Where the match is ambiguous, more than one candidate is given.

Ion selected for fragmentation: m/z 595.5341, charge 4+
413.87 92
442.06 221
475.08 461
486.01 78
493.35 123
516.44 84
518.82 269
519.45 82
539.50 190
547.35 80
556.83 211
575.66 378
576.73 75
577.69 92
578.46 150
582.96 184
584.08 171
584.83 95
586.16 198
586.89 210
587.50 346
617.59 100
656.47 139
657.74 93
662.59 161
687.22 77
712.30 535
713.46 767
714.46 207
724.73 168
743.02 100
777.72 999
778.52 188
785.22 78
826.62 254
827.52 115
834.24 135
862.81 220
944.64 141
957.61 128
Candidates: {"AHLIANHDGHQEVMLGYSDSGK": 0.90}
Mods: none
Molecular formula: C101H155N31O34S
Monoisotopic mass: 2378.1073 Da
Mass error: -0.0 ppm
Intensity explained: 63%
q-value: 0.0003
Order not shown by the fragments: A1-H2, L3-N6, H7-H10, Q11-E12, S18-K22
Ion assignments: 413.87 y8 2+; 475.08 b13 3+; 493.35 y5; 575.66 b16 3+; 587.50 y16 3+; 656.47 y6; 657.74 y12 2+; 662.59 b12 2+; 712.30 b13 2+; 713.46 y7; 714.46 y7 13C; 724.73 y20 3+; 777.72 b14 2+; 826.62 y8; 827.52 y8 13C; 834.24 b15 2+; 862.81 b16 2+; 957.61 y9

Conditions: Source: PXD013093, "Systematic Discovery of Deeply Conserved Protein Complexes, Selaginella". Species of origin: Selaginella moellendorffii. The sample: run type: fraction series; material: green tissue; extract: native protein extract, size exclusion chromatography; fraction: SEC fraction 06. Digestion: trypsin. Tandem mass spectra were obtained on Orbitrap Fusion Lumos. Expect fragment mass errors of up to 0.5 m/z.